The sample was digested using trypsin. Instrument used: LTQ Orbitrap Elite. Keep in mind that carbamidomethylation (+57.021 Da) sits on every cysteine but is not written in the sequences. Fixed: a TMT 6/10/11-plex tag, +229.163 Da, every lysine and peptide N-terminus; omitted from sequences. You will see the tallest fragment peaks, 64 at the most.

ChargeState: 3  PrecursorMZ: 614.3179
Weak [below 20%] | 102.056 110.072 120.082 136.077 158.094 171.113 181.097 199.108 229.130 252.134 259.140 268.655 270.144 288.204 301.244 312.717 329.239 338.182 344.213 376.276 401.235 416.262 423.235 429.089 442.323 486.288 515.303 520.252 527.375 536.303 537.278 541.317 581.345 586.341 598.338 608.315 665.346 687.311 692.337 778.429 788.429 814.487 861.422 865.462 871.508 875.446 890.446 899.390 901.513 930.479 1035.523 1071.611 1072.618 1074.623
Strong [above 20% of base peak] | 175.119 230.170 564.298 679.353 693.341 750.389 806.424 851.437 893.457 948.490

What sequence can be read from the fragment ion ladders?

Neutral precursor mass: 1839.932 Da, from m/z 614.3179 at charge 3+.

y ladder from the C-terminus, baseline water + proton = 19.018:
y1 175.119: +156.101 = R
y3 423.235: +248.116 = a gap that may be F + T (this step gives no order)
y4 537.278: +114.043 = N
y5 608.315: +71.037 = A
y6 679.353: +71.038 = A
y7 750.389: +71.036 = A
y8 851.437: +101.048 = T
y9 948.490: +97.053 = P
y10 1035.523: +87.033 = S
How far from the last y ion to MH+? 805.42 = a gap, not read here

For the b series, read from the N-terminus and start from a proton (1.007):
b1 344.213: +343.206 = N with the terminal +229.16
b2 401.235: +57.022 = G
b3 564.298: +163.063 = Y
b4 693.341: +129.043 = E
b5 806.424: +113.083 = L/I
b6 893.457: +87.033 = S

Combined: NGYELSPTAAAN[248.116 Da]R. These steps give only the mass of each gap. Each L may be isoleucine.

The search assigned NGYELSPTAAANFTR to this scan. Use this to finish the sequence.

- FT: calculated 248.116, observed 248.116
Whole peptide: calculated 1839.932 Da, measured 1839.932.

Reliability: 0.99
Assigned peaks:
- immonium E, 102.056
- immonium F, 120.082
- immonium Y, 136.077
- y1-NH3+, 158.094
- internal PT-CO, 171.113
- y1+, 175.119
- internal PT-H2O, 181.097
- internal PT, 199.108
- cleaved tag, 230.170
- internal PTA-H2O, 252.134
- y2-NH3+, 259.140
- internal PTA, 270.144
- b1+, 344.213
- b2+, 401.235
- y3+, 423.235
- y4-NH3+, 520.252
- a3+, 536.303
- y4+, 537.278
- b3+, 564.298
- y5+, 608.315
- a4+, 665.346
- y6+, 679.353
- b4+, 693.341
- y7+, 750.389
- a5+, 778.429
- b5+, 806.424
- y8+, 851.437
- a6+, 865.462
- b6-H2O+, 875.446
- b6+, 893.457
- y9-H2O+, 930.479
- y9+, 948.490
- y10+, 1035.523